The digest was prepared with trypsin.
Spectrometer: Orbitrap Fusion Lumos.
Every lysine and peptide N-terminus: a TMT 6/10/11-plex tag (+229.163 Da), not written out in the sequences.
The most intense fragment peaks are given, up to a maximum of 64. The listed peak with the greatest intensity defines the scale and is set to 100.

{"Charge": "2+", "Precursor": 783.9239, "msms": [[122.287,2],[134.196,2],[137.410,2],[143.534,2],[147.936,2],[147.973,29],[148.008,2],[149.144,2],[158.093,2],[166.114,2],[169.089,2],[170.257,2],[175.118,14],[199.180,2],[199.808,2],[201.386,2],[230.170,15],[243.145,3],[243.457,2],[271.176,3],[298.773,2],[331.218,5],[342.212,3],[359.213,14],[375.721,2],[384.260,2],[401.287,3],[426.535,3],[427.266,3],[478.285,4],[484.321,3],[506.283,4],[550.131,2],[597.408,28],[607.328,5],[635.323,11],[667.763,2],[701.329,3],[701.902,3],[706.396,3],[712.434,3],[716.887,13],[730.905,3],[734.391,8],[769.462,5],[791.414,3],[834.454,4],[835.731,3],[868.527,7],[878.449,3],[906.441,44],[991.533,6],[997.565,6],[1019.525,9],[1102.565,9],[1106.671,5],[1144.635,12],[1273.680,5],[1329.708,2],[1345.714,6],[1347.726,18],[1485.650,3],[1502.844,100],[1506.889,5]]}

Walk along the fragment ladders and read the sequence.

Charge 2+ and m/z 783.9239 put the neutral mass of the precursor at 1565.833 Da.

Here is the b series, read from the N-terminus and starting from a proton (1.007):
b1 359.213: +358.206 = E with the terminal +229.16
b2 506.283: +147.070 = F
b3 635.323: +129.040 = E
b4 734.391: +99.068 = V
b5 791.414: +57.023 = G
b6 906.441: +115.027 = D
b7 1019.525: +113.084 = L/I
Remainder from the last b ion to MH+ minus water: 529.30 = a gap (residues unknown)

These steps get as far as EFEVGDL{529.30}, leaving the gaps open. L = Leu or Ile.

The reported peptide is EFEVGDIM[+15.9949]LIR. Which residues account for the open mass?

M[+15.9949]LIR weighs 529.305, for the gap of 529.30.
The peptide's calculated mass is 1565.833 Da.

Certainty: very high, 99%
Explained peaks: y1 = 175.118; y3 = 401.287; b1 = 359.213; b2 = 506.283; b3 = 635.323; b4 = 734.391; b5 = 791.414; b6 = 906.441; b7 = 1019.525; y1-NH3 = 158.093; y2-NH3 = 271.176; y3-NH3 = 384.260; y4-CH4SO = 484.321; y5-CH4SO = 597.408; y6-CH4SO = 712.434; y7-CH4SO = 769.462; y8-CH4SO = 868.527; y9-CH4SO = 997.565; y10-CH4SO = 1144.635; b8-CH4SO = 1102.565; a1 = 331.218; a2 = 478.285; a3 = 607.328; a4 = 706.396; a6 = 878.449; a7 = 991.533; intact tag = 230.170